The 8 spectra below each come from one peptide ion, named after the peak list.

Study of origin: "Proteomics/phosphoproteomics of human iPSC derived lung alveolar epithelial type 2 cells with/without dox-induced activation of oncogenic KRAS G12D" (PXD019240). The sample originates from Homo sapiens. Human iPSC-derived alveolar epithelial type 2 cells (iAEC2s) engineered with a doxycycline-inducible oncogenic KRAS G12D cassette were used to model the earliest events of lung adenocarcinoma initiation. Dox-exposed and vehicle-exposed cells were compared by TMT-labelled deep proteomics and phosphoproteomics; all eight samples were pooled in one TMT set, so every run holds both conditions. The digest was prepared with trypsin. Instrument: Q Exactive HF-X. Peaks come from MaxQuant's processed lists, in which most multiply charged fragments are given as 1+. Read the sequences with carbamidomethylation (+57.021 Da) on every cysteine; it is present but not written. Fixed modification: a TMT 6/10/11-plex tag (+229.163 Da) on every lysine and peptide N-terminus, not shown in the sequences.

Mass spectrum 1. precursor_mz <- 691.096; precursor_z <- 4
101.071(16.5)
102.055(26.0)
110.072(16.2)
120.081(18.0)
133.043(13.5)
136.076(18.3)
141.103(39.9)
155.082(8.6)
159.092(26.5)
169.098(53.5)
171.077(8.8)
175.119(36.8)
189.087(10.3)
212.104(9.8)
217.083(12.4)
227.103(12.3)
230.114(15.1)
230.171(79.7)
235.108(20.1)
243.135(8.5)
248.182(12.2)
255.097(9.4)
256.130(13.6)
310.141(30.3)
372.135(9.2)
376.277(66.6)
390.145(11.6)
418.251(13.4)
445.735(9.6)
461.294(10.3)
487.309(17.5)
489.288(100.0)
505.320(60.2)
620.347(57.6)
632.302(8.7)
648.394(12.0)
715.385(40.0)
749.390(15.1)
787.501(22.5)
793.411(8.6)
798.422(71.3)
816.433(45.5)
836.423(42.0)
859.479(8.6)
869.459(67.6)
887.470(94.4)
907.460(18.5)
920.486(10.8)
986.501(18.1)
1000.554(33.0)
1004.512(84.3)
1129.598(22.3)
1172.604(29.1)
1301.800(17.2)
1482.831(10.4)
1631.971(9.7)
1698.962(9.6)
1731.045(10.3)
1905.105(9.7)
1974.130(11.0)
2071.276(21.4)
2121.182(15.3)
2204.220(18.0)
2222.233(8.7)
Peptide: STAPETAIECTQAPAPASEDEK
Posterior probability: 99%
Mods: only the fixed ones; Backbone bonds with an ion: 15 of 21
Explained peaks:
489.288,b3
887.470,b7
1004.512,y7
230.171,whole tag
798.422,b6-H2O
869.459,b7-H2O
376.277,y1
505.320,y2
620.347,y3
169.098,int AP
816.433,b6
836.423,y5
715.385,b5
141.103,int AP-CO
1000.554,b8
1172.604,y9
102.055,imm. E
1129.598,b9
907.460,y6
986.501,y7-H2O
487.309,y2-H2O
101.071,imm. Q
230.114,int TQ
749.390,y4
256.130,int PAS
133.043,imm. C(cam)
418.251,b2
217.083,int SE
227.103,int PE
390.145,int CTQ
189.087,int SE-CO
461.294,a3
212.104,int TQ-H2O
372.135,int CTQ-H2O
859.479,a7
243.135,int IE

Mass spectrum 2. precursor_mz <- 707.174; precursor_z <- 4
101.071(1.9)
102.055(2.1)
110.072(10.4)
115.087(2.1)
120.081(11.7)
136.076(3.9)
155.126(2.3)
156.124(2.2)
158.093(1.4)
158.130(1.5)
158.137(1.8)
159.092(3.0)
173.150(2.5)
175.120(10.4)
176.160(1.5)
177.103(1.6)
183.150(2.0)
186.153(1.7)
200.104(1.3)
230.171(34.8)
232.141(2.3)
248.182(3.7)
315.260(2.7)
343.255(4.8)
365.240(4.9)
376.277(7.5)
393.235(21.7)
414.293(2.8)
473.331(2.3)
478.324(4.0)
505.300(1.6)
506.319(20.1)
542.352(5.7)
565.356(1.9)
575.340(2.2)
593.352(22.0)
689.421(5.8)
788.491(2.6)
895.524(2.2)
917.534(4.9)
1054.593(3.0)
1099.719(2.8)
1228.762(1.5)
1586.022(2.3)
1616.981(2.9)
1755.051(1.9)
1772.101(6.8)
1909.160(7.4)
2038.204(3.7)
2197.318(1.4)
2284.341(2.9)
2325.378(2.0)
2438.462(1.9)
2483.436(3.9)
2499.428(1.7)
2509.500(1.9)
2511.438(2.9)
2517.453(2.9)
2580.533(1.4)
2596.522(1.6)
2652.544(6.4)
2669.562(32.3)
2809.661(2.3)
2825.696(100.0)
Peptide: LAQFVEHWKELKQLAAAR
Posterior probability: 99%
Mods: only the fixed ones; Backbone bonds with an ion: 16 of 17
Explained peaks:
2825.696,precursor
230.171,whole tag
120.081,imm. F
175.120,y1
110.072,imm. H
1909.160,y12
1772.101,y11
689.421,b4
542.352,b3
917.534,b6
343.255,b1
2483.436,y17
2038.204,y13
1054.593,b7
159.092,imm. W
2284.341,y15
414.293,b2
1099.719,y8
315.260,a1
788.491,b5
1586.022,y10
102.055,imm. E
2325.378,b13
2509.500,b15
101.071,imm. Q
2438.462,b14
1228.762,y9
158.093,y1-NH3
2580.533,b16
2197.318,b12

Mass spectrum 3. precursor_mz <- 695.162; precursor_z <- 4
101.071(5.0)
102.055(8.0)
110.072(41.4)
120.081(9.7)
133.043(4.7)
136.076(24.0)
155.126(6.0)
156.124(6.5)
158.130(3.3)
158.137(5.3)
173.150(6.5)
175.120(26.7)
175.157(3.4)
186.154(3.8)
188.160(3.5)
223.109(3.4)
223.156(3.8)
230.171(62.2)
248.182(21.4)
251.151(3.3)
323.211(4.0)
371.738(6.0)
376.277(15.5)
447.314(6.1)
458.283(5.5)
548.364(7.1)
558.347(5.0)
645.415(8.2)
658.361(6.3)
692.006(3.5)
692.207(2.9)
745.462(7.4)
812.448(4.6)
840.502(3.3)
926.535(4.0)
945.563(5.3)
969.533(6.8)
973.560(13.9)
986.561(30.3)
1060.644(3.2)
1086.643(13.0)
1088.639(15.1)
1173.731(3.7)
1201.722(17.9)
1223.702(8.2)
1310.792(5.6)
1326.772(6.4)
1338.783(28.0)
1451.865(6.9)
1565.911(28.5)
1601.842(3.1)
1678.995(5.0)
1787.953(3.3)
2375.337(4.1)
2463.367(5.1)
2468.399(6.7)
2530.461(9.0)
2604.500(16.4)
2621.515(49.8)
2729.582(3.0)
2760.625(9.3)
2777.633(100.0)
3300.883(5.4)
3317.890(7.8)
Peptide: LDSGKELHINLIPNKQDR
Posterior probability: 99%
Mods: only the fixed ones; Backbone bonds with an ion: 9 of 17
Explained peaks:
2777.633,precursor
230.171,whole tag
110.072,imm. H
986.561,y6
1565.911,b10
1338.783,b8
175.120,y1
1201.722,b7
1088.639,b6
102.055,imm. E
1451.865,b9
969.533,y6-NH3
1326.772,y9
1310.792,a8
458.283,b2
101.071,imm. Q
1678.995,b11
812.448,int PNKQD
1173.731,a7
1060.644,a6

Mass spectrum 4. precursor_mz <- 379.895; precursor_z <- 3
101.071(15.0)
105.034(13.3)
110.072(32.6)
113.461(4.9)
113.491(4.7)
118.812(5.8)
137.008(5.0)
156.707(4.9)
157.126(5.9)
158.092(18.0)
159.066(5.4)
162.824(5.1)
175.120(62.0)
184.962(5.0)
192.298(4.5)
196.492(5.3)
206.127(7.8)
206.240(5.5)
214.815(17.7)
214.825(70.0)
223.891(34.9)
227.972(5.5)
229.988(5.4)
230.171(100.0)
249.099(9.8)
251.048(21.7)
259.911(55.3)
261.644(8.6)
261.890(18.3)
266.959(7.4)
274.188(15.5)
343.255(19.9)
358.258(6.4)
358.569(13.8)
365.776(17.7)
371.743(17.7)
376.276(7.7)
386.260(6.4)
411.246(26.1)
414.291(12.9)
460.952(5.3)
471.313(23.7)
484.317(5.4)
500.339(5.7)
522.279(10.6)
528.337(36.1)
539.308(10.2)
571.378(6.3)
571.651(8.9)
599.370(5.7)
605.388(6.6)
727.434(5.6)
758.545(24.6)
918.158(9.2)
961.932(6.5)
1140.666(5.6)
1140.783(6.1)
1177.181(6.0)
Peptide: LAGGAQHVR
Posterior probability: 99%
Mods: only the fixed ones; Backbone bonds with an ion: 8 of 8
Explained peaks:
230.171,whole tag
175.120,y1
528.337,b4
110.072,imm. H
411.246,y3
471.313,b3
343.255,b1
158.092,y1-NH3
274.188,y2
101.071,imm. Q
414.291,b2
522.279,y4-NH3
539.308,y4
261.644,y4-NH3^2+
206.127,y3^2+
571.378,a5
599.370,b5
500.339,a4
727.434,b6

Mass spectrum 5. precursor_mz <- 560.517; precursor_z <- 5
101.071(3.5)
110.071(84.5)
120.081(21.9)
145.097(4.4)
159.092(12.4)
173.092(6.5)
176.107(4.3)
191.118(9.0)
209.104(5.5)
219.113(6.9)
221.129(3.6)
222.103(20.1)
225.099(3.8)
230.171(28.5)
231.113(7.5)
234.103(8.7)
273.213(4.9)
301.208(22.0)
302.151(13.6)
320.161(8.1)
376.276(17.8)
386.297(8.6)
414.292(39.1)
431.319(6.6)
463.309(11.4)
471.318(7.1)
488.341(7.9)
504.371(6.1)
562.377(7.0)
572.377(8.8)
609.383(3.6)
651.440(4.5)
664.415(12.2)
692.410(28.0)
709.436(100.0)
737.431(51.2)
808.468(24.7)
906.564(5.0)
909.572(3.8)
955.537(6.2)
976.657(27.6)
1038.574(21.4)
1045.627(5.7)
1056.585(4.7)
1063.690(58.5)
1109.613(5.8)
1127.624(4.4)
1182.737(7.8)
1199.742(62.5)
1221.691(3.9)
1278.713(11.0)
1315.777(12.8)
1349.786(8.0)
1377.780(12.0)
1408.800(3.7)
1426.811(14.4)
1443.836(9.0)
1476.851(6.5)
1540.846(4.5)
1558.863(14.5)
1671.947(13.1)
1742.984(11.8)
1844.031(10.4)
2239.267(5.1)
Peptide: AIWHAFTALDQDHSGKVSK
Posterior probability: 99%
Mods: only the fixed ones; Backbone bonds with an ion: 15 of 18
Explained peaks:
709.436,a4
110.071,imm. H
1063.690,y6
737.431,b4
414.292,b2
230.171,whole tag
976.657,y5
808.468,b5
301.208,b1
120.081,imm. F
1038.574,b7-H2O
376.276,y1
1558.863,y10
1426.811,y9-NH3
302.151,int AFT-H2O
1671.947,y11
1315.777,y8
159.092,imm. W
1742.984,y12
463.309,y2
1844.031,y13
191.118,int AF-CO
1443.836,y9
572.377,a3
386.297,a2
320.161,int AFT
1182.737,y7-H2O
562.377,y3
219.113,int AF
173.092,int TA
955.537,b6
1109.613,b8-H2O
209.104,int HA
273.213,a1
1056.585,b7
1540.846,y10-H2O
145.097,int TA-CO
1127.624,b8
225.099,int HS
101.071,imm. Q

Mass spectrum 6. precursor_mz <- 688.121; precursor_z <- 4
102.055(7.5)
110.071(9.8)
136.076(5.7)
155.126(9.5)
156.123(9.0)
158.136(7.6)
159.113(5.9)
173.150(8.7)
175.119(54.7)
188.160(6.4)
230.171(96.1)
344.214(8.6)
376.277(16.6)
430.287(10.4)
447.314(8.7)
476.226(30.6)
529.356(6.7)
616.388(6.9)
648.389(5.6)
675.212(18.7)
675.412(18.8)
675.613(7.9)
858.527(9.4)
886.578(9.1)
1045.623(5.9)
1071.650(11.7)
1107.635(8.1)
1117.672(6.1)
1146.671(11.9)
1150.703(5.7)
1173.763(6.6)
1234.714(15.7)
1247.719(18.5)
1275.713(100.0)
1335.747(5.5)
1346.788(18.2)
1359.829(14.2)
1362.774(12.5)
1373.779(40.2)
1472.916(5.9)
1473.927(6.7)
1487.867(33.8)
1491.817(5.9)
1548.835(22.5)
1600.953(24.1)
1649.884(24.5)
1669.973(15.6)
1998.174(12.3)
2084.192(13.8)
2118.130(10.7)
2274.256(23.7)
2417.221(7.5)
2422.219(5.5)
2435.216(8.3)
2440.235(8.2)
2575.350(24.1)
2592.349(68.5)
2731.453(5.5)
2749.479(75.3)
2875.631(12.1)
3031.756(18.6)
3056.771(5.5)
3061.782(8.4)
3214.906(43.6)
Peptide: NYGWKVEETVKHDWDR
Posterior probability: 90%
Mods: only the fixed ones; Backbone bonds with an ion: 5 of 15
Explained peaks:
230.171,whole tag
2749.479,precursor
175.119,y1
476.226,y3
2575.350,b15
2274.256,b13
110.071,imm. H
344.214,b1
1107.635,b5
102.055,imm. E
136.076,imm. Y
1335.747,b7

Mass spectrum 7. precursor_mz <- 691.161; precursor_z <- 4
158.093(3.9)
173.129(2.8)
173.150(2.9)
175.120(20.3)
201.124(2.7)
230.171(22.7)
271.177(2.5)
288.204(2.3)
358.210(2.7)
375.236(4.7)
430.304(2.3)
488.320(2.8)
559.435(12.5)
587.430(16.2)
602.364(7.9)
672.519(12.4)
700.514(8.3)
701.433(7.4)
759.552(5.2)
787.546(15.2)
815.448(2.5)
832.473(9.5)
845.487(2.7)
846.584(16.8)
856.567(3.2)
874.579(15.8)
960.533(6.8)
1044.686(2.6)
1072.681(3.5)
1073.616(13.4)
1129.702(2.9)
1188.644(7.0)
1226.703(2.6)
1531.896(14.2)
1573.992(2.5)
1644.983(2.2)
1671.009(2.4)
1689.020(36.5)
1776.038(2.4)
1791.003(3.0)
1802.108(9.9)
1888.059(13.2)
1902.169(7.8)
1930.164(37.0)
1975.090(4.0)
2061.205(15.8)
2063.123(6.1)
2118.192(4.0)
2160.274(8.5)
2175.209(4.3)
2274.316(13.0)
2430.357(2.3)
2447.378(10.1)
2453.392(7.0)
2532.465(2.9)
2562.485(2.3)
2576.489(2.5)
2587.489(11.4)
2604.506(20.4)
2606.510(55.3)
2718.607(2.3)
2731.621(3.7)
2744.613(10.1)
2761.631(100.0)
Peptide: KISSPTGSKDLQMVNISLR
Posterior probability: 99%
Mods: only the fixed ones; Backbone bonds with an ion: 17 of 18
Explained peaks:
2761.631,precursor
1930.164,b12
1689.020,b10
230.171,whole tag
175.120,y1
846.584,a4
587.430,b1
2061.205,b13
874.579,b4
787.546,b3
1073.616,y9
1888.059,y15
2274.316,b15
559.435,a1
672.519,a2
1802.108,b11
832.473,y7
2160.274,b14
700.514,b2
602.364,y5
1902.169,a12
701.433,y6
1188.644,y10
960.533,y8
759.552,a3
375.236,y3
2175.209,y18
1975.090,y16
158.093,y1-NH3
1072.681,b6
856.567,b4-H2O
1791.003,y14
1129.702,b7
488.320,y4
173.129,int IS-CO
201.124,int IS
358.210,y3-NH3
845.487,y13^2+
1044.686,a6
815.448,y7-NH3
271.177,y2-NH3
1573.992,b9
1671.009,b10-H2O
288.204,y2

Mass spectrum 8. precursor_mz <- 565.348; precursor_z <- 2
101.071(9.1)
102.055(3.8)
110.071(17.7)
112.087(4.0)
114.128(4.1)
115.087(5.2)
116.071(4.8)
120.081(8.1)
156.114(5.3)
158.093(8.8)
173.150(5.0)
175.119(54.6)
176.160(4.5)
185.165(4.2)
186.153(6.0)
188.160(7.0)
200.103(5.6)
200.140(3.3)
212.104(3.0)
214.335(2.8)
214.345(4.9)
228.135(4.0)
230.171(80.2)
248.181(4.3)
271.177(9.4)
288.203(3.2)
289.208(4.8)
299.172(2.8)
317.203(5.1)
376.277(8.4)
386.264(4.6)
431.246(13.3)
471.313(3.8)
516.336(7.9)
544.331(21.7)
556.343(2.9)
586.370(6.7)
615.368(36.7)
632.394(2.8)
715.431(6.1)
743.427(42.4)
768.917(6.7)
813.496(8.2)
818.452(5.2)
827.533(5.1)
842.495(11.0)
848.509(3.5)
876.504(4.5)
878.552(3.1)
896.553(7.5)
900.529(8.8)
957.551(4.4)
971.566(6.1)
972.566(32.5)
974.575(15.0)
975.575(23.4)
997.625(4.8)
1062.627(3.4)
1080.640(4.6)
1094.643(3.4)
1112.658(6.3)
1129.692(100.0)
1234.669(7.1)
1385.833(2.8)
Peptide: SNLAQVIR
Posterior probability: 98%
Mods: only the fixed ones; Backbone bonds with an ion: 7 of 7
Explained peaks:
1129.692,precursor
230.171,whole tag
175.119,y1
743.427,b5
615.368,b4
544.331,b3
431.246,b2
842.495,b6
271.177,y2-NH3
101.071,imm. Q
158.093,y1-NH3
813.496,y7
516.336,a3
586.370,y5
715.431,a5
317.203,b1
289.208,a1
112.087,imm. R-NH3
288.203,y2
556.343,precursor-H2O^2+
299.172,int NLA